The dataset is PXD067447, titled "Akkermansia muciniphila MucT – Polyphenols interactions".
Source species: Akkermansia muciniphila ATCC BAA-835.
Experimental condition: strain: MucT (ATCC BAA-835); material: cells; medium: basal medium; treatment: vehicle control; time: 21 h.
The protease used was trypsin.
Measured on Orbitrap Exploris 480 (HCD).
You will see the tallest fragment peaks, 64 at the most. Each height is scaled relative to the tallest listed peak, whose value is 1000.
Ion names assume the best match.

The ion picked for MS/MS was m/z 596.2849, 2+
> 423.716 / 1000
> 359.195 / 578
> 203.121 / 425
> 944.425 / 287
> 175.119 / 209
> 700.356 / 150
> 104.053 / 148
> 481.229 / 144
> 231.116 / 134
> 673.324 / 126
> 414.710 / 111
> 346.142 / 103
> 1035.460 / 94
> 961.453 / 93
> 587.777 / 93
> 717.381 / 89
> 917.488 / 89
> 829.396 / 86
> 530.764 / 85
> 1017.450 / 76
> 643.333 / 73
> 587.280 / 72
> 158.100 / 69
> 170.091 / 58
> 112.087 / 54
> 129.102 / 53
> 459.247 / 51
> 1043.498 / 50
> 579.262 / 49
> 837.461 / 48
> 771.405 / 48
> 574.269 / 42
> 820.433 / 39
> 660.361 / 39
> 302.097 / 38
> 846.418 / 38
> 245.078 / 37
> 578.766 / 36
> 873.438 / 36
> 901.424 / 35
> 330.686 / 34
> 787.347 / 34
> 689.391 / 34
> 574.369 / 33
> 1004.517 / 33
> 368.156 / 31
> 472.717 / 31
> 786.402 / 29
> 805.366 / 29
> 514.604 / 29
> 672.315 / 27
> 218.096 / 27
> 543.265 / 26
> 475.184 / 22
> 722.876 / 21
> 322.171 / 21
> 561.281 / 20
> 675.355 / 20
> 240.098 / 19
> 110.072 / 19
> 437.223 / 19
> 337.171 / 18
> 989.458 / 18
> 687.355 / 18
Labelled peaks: 104.053 is immonium M; 112.087 is immonium R-NH3; 175.119 is y(1); 203.121 is a(2); 231.116 is b(2); 245.078 is int. DE; 302.097 is int. DEG; 322.171 is y(5)-NH3 2+; 330.686 is y(5) 2+; 346.142 is b(3); 359.195 is y(6) 2+; 414.710 is y(7)-H2O 2+; 423.716 is y(7) 2+; 472.717 is y(8)-NH3 2+; 475.184 is b(4); 481.229 is y(8) 2+; 530.764 is y(9) 2+; 587.280 is p-H2O 2+; 587.777 is p-NH3 2+; 643.333 is y(5)-NH3; 660.361 is y(5); 700.356 is y(6)-NH3; 717.381 is y(6); 829.396 is y(7)-NH3; 846.418 is y(7); 944.425 is y(8)-NH3; 961.453 is y(8); 989.458 is a(9); 1017.450 is b(9); 1043.498 is y(9)-NH3
Peptide: MVDEGPTMRR - 99%
Formula: C47H82N16O16S2 | Monoisotopic mass: 1190.5536 Da | Explained intensity: 76% | From protein: Large ribosomal subunit protein uL22 (rplV, B2UMT4) | Location: 75-84 | Species: Akkermansia muciniphila | Stretches of unproven order: P6-R9